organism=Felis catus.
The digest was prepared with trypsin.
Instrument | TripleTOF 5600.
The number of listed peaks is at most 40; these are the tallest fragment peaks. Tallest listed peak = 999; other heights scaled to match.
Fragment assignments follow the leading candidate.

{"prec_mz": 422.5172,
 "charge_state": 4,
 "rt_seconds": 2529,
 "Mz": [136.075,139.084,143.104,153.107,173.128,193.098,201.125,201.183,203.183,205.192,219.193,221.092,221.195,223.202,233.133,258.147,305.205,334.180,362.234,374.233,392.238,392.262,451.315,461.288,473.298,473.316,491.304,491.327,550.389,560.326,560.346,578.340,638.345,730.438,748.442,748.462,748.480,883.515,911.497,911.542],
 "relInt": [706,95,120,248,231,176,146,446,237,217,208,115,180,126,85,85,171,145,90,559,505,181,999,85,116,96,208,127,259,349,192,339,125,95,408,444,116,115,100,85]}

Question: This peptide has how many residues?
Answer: It contains 10 residues.

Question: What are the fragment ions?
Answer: y1+ = 451.315, Imm-Y = 136.075, b1+ = 392.238, b5+ = 748.442, b3-H2O+ = 560.326, b3+ = 578.340, y2+ = 550.389, b2+ = 491.304, b2-H2O+ = 473.298, a6+ = 883.515, b6+ = 911.497, b5-H2O+ = 730.438

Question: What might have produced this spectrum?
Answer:
- [iTRAQ8plex]-SVSIGYLLVK[iTRAQ8plex] - 99%

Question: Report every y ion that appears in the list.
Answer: y1 and y2.

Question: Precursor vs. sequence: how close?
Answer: The computed m/z is 422.5208; the error is therefore -8.5 ppm.